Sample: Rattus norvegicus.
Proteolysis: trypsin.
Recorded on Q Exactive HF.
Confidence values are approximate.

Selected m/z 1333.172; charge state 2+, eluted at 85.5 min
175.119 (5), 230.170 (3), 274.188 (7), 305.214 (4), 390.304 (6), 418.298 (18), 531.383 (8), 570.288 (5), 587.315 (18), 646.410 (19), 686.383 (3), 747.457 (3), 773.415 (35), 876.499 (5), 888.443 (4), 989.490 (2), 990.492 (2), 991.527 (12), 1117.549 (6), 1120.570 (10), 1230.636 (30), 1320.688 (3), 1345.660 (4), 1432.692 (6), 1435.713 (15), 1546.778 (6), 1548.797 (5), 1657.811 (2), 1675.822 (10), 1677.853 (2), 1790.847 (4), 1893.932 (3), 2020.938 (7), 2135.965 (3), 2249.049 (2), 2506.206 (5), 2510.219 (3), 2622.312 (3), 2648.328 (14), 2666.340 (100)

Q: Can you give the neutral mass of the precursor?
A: Neutral mass = 2 × (m/z − 1.00728) = 2664.329 Da.

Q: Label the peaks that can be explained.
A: 175.119 y1; 274.188 y2; 305.214 tag ion; 390.304 a1; 418.298 b1; 531.383 b2; 570.288 y5-17; 587.315 y5; 646.410 b3; 686.383 y6; 747.457 b4; 773.415 y7; 876.499 b5; 888.443 y8; 989.490 y9; 990.492 y9 13C; 991.527 b6; 1117.549 y10; 1120.570 b7; 1230.636 y11; 1320.688 b9; 1345.660 y12; 1432.692 y13; 1435.713 b10; 1548.797 b11

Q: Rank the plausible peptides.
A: [+304.2071]-LLDTEDELSDIQTDSVPSEVR, 99%

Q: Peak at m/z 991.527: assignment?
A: The identity of the m/z 991.527 peak is b6: the first 6 residues (LLDTED), charge 1+.

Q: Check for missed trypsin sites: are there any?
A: No site was missed.

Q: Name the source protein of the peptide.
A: Phosphodiesterase (Pde1a, A0A8I5Y792), residues 97 to 117 (other genes whose proteins hold it: 1).

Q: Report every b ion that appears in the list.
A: b1, b2, b3, b4, b5, b6, b7, b9, b10 and b11.